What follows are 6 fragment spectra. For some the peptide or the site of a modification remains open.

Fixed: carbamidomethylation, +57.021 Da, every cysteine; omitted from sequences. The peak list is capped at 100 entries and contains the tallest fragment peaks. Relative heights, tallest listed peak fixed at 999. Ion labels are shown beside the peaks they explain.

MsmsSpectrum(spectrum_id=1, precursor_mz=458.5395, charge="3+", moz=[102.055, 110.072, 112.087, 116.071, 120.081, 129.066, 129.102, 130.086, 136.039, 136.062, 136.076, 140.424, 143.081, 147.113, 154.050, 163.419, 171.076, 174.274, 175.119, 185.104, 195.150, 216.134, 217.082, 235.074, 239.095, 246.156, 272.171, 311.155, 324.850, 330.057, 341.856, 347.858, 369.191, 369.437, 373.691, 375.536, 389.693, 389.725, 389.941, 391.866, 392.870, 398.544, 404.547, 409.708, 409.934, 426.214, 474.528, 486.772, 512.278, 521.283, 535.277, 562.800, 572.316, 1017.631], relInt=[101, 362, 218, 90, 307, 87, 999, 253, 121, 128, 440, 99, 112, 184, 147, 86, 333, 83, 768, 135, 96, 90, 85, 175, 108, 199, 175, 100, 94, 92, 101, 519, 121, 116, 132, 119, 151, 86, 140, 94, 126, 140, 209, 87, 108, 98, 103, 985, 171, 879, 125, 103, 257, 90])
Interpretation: no peptide assigned

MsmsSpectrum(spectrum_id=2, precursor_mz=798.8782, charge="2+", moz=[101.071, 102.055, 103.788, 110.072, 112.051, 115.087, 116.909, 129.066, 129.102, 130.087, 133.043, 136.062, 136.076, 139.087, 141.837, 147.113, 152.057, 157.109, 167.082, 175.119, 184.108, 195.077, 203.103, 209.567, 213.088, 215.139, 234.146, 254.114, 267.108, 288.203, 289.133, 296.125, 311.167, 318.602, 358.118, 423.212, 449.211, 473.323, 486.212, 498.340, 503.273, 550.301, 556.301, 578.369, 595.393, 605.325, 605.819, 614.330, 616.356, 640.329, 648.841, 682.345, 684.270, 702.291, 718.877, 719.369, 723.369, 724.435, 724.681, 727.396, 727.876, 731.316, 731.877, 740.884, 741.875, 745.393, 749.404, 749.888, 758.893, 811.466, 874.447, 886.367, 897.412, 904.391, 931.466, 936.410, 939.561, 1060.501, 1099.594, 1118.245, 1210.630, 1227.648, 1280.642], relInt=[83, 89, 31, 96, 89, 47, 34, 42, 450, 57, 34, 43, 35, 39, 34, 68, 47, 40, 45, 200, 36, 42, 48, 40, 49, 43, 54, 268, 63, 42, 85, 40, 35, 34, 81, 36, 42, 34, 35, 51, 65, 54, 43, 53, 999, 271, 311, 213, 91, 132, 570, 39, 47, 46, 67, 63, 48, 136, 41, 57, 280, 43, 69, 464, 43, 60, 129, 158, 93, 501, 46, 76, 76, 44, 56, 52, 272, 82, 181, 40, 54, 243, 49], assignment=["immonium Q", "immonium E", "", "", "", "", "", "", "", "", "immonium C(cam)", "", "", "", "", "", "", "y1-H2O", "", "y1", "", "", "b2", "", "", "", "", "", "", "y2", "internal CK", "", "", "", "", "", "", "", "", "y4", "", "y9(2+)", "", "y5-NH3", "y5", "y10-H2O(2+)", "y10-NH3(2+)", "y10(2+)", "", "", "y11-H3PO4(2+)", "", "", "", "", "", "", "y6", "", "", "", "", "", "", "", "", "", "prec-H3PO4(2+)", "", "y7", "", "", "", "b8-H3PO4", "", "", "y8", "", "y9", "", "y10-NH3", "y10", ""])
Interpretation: TTS[Phospho]QCKSEPPLLR
Confidence in the match: 98%
Elemental formula: C63H110N19O25PS; Error: +2.5 ppm; From protein: Uridine-cytidine kinase-like 1 (UCKL1, Q9NWZ5); Order not fixed by the main ion series: P10-L11

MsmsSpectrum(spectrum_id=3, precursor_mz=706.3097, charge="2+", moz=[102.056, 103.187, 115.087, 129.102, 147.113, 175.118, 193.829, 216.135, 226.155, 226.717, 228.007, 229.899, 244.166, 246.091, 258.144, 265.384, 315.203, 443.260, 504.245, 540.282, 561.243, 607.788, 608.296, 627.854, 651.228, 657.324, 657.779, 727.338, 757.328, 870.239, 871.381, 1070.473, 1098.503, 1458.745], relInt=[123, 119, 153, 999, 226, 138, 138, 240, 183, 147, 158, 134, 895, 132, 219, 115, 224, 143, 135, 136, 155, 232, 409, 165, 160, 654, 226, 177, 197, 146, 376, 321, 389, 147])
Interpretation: no confident match

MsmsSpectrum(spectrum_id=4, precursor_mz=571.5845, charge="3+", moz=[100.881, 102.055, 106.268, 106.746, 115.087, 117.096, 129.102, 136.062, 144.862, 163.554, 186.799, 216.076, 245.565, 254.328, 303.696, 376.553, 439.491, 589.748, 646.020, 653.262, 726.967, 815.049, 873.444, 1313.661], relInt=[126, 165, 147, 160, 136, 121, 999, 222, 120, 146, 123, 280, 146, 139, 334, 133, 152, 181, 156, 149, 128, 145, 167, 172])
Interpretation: unidentified

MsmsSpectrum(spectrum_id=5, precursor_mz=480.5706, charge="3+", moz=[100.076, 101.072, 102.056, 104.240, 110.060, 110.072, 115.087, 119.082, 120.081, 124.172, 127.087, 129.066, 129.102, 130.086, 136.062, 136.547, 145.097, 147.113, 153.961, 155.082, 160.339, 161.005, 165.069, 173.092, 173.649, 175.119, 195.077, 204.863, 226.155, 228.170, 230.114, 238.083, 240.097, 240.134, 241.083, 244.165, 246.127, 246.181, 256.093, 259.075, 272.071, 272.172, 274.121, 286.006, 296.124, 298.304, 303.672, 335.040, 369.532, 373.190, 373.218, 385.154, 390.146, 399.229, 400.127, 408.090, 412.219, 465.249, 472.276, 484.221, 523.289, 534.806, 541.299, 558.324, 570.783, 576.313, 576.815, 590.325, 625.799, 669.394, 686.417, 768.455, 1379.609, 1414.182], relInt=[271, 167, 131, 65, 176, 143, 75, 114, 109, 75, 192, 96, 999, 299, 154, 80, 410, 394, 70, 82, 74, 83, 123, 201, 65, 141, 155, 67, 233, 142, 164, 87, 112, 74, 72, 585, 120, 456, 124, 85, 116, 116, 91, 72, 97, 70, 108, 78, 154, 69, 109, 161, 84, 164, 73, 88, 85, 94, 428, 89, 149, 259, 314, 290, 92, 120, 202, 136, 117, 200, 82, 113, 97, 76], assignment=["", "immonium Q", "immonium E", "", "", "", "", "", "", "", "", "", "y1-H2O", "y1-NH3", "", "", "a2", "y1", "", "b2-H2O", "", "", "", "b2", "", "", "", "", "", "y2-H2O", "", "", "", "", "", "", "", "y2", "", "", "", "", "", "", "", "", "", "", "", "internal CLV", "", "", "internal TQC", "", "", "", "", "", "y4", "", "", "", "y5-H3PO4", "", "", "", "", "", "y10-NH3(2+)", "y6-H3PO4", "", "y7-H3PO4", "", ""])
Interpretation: ATQCLVKS[Phospho]PEVK
Confidence in the match: 99%
Elemental formula: C58H103N16O22PS; Error: +0.6 ppm; From protein: WD repeat-containing protein 62 (WDR62, O43379); Order not fixed by the main ion series: A1-T2, Q3-S8, P9-E10

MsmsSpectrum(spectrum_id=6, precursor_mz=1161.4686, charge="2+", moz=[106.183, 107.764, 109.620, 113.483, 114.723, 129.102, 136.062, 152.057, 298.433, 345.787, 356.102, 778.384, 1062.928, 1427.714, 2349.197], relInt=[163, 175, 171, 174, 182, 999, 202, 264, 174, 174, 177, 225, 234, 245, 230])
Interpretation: no reliable match

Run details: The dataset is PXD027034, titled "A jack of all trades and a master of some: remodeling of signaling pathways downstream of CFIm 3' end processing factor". Sample from Homo sapiens. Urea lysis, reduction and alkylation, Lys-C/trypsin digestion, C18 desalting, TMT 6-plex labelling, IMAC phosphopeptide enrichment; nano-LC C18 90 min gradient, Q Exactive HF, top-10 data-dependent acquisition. What were the spectra measured on? Q Exactive HF.